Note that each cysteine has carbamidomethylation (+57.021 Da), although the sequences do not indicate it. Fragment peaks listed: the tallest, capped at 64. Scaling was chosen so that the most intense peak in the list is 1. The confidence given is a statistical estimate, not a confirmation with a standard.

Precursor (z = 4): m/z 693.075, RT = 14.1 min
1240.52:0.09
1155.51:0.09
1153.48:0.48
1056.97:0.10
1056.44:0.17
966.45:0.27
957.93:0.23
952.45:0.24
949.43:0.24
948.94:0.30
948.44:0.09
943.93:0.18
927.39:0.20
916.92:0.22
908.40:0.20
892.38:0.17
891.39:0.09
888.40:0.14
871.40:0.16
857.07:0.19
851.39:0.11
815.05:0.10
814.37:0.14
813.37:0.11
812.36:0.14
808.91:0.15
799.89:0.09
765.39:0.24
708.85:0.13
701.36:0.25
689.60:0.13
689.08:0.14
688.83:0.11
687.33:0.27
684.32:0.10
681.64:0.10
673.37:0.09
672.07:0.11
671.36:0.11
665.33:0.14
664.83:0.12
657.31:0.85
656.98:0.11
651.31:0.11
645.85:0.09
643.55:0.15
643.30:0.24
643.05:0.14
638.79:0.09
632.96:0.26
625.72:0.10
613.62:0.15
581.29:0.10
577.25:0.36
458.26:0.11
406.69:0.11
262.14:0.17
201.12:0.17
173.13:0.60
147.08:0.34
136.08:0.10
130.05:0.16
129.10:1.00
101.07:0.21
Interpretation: TVKETVCPRTTQQSPEDCDFKKD (confident, 99%)
Modified residues: only the fixed ones
Formula: C114H185N33O43S2
Calculated mass: 2768.2745 Da
Share of listed intensity explained: 35%
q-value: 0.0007
Protein match: Cathelicidin antimicrobial peptide (CAMP, P49913)
Residues: 80-102
Organism: Homo sapiens
Measured neutral mass: 2768.271 Da
Specificity: one end was not made by the enzyme
Order not shown by the fragments: T1-V2, T5-C7, P8-Q12, C18-K21, K22-D23
Matched peaks:
262.14  y2
812.36  y6
406.69  y6 2+
927.39  y7
1056.44  y8
1153.48  y9
577.25  y9 2+
1240.52  y10
651.31  y16 3+
814.37  y20 3+
857.07  y21 3+
643.05  y21 4+
201.12  b2
458.26  b4
701.36  b12 2+
765.39  b13 2+
808.91  b14 2+
799.89  b14-H2O 2+
173.13  a2
688.83  p-NH3 4+
101.07  Q immonium
689.08  p-NH3 4+ isotope

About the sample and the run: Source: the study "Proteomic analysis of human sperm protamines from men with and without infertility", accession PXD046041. Source organism: Homo sapiens. Sample details: material: sperm; extract: acid-extracted protamines, gel bands of protamine 1 and 2. The peptides result from digestion with chymotrypsin. Note that the instrument was Orbitrap Fusion Lumos.